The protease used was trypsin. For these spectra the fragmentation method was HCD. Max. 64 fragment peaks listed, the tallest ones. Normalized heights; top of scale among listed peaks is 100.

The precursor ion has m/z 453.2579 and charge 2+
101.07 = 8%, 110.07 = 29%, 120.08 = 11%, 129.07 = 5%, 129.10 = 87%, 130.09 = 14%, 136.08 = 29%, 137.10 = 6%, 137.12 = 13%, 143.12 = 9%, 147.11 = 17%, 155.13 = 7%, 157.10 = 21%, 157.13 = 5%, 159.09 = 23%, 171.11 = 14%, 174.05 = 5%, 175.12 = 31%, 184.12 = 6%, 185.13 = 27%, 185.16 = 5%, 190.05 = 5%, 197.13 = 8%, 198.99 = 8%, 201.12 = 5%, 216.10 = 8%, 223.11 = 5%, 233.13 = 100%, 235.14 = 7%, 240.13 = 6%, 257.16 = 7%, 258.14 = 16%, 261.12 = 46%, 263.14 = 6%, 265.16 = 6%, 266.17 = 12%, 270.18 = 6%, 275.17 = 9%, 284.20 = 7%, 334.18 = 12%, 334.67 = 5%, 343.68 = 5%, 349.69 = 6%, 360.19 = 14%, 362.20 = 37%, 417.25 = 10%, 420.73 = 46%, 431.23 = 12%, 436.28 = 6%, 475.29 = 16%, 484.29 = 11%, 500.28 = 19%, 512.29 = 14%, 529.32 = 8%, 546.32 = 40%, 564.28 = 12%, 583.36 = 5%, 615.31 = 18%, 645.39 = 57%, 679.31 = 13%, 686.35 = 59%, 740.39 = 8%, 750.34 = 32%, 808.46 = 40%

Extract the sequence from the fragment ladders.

The neutral mass calculated from the precursor m/z 453.2579 and charge 2+ is 904.501 Da.

y ions in order from the C-terminus, measured from water plus a proton (19.018):
y1 147.11: +128.09 = K
y2 275.17: +128.06 = Q
y3 362.20: +87.03 = S
y4 475.29: +113.09 = L/I
y5 546.32: +71.03 = A
y6 645.39: +99.07 = V
y7 808.46: +163.07 = Y
From the last y ion to the intact peptide (MH+): 97.05 = P

b series, N-terminal residue first, counted from a proton (1.007):
b2 261.12: +260.11 = possibly L/I + M(+15.99), or P + Y (order not shown)
b3 360.19: +99.07 = V
b4 431.23: +71.04 = A

matched_peptide = PYVALSQK; calculated_mass = 904.502 Da. The mass differences alone cannot distinguish L from I.

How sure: confident, 99%
Assigned peaks: y1 at 147.11, y2 at 275.17, y3 at 362.20, y4 at 475.29, y5 at 546.32, y6 at 645.39, y7 at 808.46, b2 at 261.12, b3 at 360.19, b4 at 431.23, y1-H2O at 129.10, y1-NH3 at 130.09, y2-H2O at 257.16, y2-NH3 at 258.14, a2 at 233.13, int(VAL) at 284.20, int(YVA) at 334.18, imm Q at 101.07, imm Y at 136.08